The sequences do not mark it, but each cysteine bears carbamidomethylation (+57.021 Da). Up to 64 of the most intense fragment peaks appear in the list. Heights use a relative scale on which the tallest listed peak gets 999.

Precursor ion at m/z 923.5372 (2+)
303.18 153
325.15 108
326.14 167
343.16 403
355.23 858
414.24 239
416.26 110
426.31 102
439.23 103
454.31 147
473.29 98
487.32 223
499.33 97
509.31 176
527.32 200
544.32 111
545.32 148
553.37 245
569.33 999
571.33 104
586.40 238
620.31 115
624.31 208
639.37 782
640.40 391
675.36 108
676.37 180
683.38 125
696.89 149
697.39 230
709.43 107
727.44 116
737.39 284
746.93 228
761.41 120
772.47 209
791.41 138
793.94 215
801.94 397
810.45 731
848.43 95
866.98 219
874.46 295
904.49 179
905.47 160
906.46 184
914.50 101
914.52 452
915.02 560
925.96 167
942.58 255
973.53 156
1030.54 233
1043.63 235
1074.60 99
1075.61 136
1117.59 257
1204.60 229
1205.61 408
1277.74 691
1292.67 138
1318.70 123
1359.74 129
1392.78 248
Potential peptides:
1. LIQVDPHTGLWVNILK	0.99
Calculated mass: 1845.0513 Da | Precursor error: +4.7 ppm | Explained intensity: 58% | Bonds covered: 12 of 15 | Measured neutral mass: 1845.060 Da
Annotated peaks: int. QVD at 343.16; b3 at 355.23; a4 at 426.31; b4 at 454.31; y4 at 487.32; b5 at 569.33; y5 at 586.40; y11 2+ at 639.37; y12 2+ at 696.89; y12 2+ iso1 at 697.39; b13 2+ at 737.39; y6 at 772.47; b14 2+ at 793.94; y14-NH3 2+ at 801.94; y14 2+ at 810.45; y15 2+ at 866.98; b8 at 904.49; prec-H2O 2+ at 914.52; prec-NH3 2+ at 915.02; y8 at 942.58; y9 at 1043.63; b10 at 1074.60; y11 at 1277.74; b12 at 1359.74; y12 at 1392.78
Probably mixed in: VLNSLLSSGVAQMAGLGAR [z=2] - y3 at 303.18; b4 at 414.24; b5 at 527.32; y6 at 544.32; b6 at 640.40; y7 at 675.36; b7 at 727.44; y9 at 874.46; y10 at 973.53; y11 at 1030.54

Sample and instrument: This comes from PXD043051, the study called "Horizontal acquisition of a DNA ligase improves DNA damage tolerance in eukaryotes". Sample: Adineta vaga. Sample details: material: whole animal soluble protein extract. Enzyme: trypsin. Run on timsTOF Pro.